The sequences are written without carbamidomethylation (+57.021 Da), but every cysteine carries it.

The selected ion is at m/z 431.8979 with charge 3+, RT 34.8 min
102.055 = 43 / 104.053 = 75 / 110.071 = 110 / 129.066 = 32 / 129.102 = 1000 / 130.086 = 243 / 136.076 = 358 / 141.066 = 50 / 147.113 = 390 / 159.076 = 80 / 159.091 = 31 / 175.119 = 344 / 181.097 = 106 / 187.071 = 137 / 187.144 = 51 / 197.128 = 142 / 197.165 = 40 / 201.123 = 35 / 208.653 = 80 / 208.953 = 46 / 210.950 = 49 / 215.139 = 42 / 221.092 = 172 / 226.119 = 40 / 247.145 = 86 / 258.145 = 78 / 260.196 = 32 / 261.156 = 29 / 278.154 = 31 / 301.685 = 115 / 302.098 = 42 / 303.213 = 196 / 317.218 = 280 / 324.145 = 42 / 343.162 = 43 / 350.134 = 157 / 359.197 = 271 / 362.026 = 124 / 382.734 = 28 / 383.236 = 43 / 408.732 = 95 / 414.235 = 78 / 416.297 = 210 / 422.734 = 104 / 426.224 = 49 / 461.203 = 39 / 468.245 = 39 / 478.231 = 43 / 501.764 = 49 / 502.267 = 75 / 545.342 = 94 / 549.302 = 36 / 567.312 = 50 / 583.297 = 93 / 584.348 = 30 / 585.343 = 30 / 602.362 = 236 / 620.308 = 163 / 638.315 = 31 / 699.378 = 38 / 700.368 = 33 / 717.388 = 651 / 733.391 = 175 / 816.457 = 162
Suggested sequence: KYGEVN[Deamidated]GEIKR, probability 0.99
Mods: deamidation on N6 | Chemical formula: C56H92N16O19 | Calculated monoisotopic mass: 1292.6725 Da | Error: -0.5 ppm | Explained intensity: 48% | Bonds covered: 9 of 10 | Protein match: Acetylornithine aminotransferase (argD, B9LA66) | Neutral mass: 1292.672 Da | Order taken from the database: G3-E4
Ion assignments:
ion	m/z
imm. E	102.055
imm. Y	136.076
internal-GE-28	159.076
y1	175.119
internal-GE	187.071
y3(2+)	208.653
internal-YG	221.092
y5(2+)	301.685
internal-N[Deamidated]GE	302.098
y2	303.213
internal-YGE	350.134
y6(2+)	359.197
y7(2+)	408.732
y3	416.297
precursor-17(3+)	426.224
b4-17	461.203
b4	478.231
y9(2+)	501.764
y4	545.342
y10(2+)	583.297
y5-18	584.348
y5	602.362
y6-18	699.378
y6-17	700.368
y6	717.388
y7	816.457

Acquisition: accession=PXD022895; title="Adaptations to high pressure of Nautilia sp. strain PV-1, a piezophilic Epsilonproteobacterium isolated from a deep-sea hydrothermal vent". The origin of the sample is Nautilia sp. PV-1. Enzyme: trypsin. Which instrument? Q Exactive HF.